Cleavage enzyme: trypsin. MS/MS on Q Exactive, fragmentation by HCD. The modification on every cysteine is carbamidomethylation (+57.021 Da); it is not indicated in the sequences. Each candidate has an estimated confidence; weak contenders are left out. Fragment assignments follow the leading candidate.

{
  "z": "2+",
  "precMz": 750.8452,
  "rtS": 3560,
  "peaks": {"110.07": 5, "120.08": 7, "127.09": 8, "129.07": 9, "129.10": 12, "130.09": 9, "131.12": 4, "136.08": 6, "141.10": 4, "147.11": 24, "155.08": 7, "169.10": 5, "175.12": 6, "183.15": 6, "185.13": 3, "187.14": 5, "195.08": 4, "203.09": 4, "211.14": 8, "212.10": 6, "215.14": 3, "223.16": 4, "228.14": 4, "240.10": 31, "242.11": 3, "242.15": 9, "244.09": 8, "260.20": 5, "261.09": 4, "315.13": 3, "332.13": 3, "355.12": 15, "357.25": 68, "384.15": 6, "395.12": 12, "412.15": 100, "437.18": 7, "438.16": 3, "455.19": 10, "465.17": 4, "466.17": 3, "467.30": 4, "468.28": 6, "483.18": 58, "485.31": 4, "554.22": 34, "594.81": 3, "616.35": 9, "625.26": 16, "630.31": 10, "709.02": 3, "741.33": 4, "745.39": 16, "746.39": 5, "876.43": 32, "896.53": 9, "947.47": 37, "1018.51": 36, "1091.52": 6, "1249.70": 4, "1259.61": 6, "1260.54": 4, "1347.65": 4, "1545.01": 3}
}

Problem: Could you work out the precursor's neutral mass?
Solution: The calculation (m/z − 1.00728) × 2 returns 1499.676 Da.

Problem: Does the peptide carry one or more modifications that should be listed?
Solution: Yes, specifically cyclisation to pyroglutamate on the N-terminus.

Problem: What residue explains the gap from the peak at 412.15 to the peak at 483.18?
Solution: The separation is 71.03, consistent with alanine (A) at residue mass 71.04.

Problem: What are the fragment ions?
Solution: {"y1": 147.11, "y2": 260.20, "y3": 357.25, "y4": 485.31, "y5": 616.35, "y6": 745.39, "y7": 876.43, "y8": 947.47, "y9": 1018.51, "b2": 240.10, "b3": 355.12, "b4": 412.15, "b5": 483.18, "b6": 554.22, "b7": 625.26, "y1-18": 129.10, "y1-17": 130.09, "y4-18": 467.30, "y4-17": 468.28, "b4-17": 395.12, "b5-18": 465.17, "a2": 212.10, "a5": 455.19, "internal GA": 129.07, "internal PL-28": 183.15, "internal AM": 203.09, "internal PL": 211.14, "internal QD": 244.09, "internal ME": 261.09, "internal DGAA": 315.13, "internal AME": 332.13}

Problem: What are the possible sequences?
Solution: [Gln->pyro-Glu]-QQDGAAAMEMQPLK (prob. 99%)

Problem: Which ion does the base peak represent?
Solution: That's b4 at m/z 412.15, in other words the first 4 residues (QQDG), charge 1+.

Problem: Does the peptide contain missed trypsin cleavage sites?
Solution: Missed cleavages: none.